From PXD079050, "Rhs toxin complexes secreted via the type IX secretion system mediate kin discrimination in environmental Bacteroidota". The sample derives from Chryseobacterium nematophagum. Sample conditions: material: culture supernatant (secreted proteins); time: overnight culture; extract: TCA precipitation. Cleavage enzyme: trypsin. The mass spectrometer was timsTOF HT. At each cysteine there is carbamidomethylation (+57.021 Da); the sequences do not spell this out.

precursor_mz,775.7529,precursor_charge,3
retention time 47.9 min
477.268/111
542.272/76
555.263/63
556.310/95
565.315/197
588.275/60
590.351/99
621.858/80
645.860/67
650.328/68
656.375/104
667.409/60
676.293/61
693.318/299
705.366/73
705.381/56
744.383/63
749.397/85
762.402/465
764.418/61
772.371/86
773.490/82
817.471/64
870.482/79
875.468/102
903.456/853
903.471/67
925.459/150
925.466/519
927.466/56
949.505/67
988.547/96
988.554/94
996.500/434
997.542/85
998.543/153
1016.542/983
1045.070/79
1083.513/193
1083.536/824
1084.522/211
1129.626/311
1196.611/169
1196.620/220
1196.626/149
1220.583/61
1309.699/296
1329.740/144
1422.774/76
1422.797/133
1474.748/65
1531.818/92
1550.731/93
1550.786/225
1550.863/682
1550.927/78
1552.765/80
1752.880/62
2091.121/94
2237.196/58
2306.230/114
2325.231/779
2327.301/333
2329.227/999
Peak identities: 477.27: y4, 590.35: y5, 705.38: y6, 762.40: y7, 925.46: y8, 996.50: y9, 1083.54: y10, 542.27: y10++, 1196.62: y11, 1309.70: y12, 1422.77: y13, 988.55: y18++, 2091.12: y19, 693.32: b6, 903.46: b8, 1016.54: b9, 1129.63: b10, 565.32: b10++, 621.86: b11++, 1329.74: b12, 744.38: y7-H2O, 676.29: b6-NH3, 772.37: b7-H2O, 998.54: b9-H2O, 556.31: b10-H2O++, 656.38: b12-H2O++, 875.47: a8, 988.55: a9, 2325.23: parent
Sequence: SFDKNTPIIIISAYGDLSDKK
Probability: 0.70
Lower-ranked matches: SFDKNTPIIIISAYGDISDKK, 0.30